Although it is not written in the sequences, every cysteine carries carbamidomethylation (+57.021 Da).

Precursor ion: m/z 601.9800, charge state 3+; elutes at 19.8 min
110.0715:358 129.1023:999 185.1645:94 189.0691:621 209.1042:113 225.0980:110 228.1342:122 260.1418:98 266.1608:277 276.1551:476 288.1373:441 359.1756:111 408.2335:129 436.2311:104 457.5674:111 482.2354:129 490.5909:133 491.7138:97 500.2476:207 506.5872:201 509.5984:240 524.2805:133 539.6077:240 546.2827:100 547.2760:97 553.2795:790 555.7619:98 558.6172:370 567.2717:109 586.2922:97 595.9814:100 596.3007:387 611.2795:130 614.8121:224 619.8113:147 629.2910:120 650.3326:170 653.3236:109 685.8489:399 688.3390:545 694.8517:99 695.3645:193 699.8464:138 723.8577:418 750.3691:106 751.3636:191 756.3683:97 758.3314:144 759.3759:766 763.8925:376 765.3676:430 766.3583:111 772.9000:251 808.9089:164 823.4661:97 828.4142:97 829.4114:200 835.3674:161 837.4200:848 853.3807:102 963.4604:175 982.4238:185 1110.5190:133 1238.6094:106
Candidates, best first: unidentified

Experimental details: The sample originates from Homo sapiens. Fragmentation mode: HCD.